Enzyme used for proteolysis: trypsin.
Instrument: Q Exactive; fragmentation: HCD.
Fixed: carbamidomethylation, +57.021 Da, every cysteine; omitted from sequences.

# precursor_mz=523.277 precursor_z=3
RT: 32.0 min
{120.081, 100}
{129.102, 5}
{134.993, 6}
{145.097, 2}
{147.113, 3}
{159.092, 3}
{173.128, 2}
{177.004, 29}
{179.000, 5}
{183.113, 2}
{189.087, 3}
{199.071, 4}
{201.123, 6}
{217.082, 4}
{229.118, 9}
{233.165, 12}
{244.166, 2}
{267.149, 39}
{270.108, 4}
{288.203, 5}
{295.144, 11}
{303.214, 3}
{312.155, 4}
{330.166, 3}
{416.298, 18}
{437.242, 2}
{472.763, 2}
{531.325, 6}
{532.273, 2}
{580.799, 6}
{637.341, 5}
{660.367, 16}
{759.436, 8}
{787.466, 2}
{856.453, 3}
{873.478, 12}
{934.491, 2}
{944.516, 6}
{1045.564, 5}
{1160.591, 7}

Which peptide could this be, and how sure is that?
FFIDTANVEDIRK (prob. 0.99)

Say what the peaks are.
  120.081 F immonium
  267.149 a2
  416.298 y3
  660.367 y5
  873.478 y7
  295.144 b2
  229.118 internal ID
  759.436 y6
  1160.591 y10
  531.325 y4
  580.799 y10++
  201.123 internal ID-CO
  944.516 y8
  1045.564 y9
  129.102 y1-H2O
  637.341 y11++
  217.082 internal DT
  199.071 internal DT-H2O
  312.155 internal IDT-H2O
  189.087 internal DT-CO
  330.166 internal IDT
  856.453 y7-NH3
  147.113 y1
  303.214 y2
  437.242 y7++
  472.763 y8++

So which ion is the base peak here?
The m/z 120.081 peak is F immonium, meaning the immonium ion of phenylalanine.

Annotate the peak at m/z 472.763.
Ion y8++ is the peak at m/z 472.763: the last 8 residues (ANVEDIRK), charge 2+.

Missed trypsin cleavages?
1: after R12.